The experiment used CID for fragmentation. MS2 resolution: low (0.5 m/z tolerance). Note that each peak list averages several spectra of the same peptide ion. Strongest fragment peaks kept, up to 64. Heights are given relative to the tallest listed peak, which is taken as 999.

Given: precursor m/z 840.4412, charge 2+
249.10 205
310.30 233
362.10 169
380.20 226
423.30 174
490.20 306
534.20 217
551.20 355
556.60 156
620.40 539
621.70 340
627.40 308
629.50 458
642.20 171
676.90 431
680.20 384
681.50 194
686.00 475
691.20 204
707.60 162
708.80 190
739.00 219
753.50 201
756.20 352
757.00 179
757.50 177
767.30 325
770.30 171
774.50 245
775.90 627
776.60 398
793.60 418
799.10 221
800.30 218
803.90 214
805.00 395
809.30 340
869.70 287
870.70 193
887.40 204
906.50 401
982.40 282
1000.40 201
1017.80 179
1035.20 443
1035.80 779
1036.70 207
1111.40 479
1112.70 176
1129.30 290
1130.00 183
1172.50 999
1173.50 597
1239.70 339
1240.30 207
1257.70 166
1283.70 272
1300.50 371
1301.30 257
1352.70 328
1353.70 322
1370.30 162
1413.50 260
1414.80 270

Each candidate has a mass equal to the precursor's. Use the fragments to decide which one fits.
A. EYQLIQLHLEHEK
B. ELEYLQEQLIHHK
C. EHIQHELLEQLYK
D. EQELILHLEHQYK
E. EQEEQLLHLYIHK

The answer is C. The counts of b and y ions that match are 3 for A, 4 for B, 22 for C, 7 for D and 7 for E.

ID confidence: 99%
Assignments:
- 249.10: b2-H2O
- 310.30: y2
- 362.10: b3-H2O
- 380.20: b3
- 423.30: y3
- 490.20: b4-H2O
- 534.20: y4-NH3
- 551.20: y4
- 629.50: b10(2+)
- 680.20: y5
- 686.00: b11(2+)
- 707.60: y11(2+)
- 756.20: b6-H2O
- 775.90: y12(2+)
- 793.60: y6
- 887.40: b7
- 906.50: y7
- 982.40: b8-H2O
- 1000.40: b8
- 1035.20: y8
- 1111.40: b9-H2O
- 1129.30: b9
- 1172.50: y9
- 1173.50: y9+i
- 1257.70: b10
- 1300.50: y10
- 1301.30: y10+i
- 1413.50: y11